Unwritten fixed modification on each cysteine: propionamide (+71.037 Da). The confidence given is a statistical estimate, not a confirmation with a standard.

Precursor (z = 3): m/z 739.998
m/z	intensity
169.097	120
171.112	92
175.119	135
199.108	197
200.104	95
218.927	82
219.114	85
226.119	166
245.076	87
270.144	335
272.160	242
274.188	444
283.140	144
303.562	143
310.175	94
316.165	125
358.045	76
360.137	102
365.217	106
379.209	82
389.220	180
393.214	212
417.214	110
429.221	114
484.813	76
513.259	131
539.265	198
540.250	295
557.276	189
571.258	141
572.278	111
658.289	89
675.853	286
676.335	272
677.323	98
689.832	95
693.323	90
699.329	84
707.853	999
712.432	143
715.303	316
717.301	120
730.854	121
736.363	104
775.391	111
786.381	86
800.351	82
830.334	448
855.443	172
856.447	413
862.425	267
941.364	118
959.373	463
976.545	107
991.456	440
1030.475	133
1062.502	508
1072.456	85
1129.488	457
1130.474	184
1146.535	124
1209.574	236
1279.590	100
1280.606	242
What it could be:
#1 QPAIM(+15.99)PGQSYGLEDGSCSYK - 0.99
PTMs: oxidation on M5
Share of listed intensity explained: 31%
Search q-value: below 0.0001
Protein: Heteroous nuclear ribonucleoprotein L (HNRNPL, A0AAA9T365)
Taxon: Bos taurus
Residues whose order the peaks leave open: Q1-P2, A3-M5, P6-Y10, Y19-K20
Assigned peaks: {"199.108": "y3 2+", "226.119": "b2", "283.140": "internal-PGQ", "310.175": "y2", "393.214": "b4-NH3", "429.221": "internal-PAIM(+15.99)", "539.265": "b5-H2O", "540.250": "b5-NH3", "557.276": "b5", "571.258": "y4", "658.289": "y5", "715.303": "y6", "830.334": "y7", "941.364": "y8-H2O", "959.373": "y8", "1072.456": "y9", "1129.488": "y10", "1146.535": "b11"}
Likely co-fragmented peptide: TPAFAESVTEGDVR [z=2] - y1 175.119, b3 270.144, y2 274.188, b4 417.214, y7 775.391, y8 862.425, y10 1062.502, y11 1209.574, y12 1280.606

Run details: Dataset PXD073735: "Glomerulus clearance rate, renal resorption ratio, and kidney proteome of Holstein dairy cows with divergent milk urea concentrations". Sample organism: Bos taurus. The digest was prepared with trypsin. Data acquired on Q Exactive HF.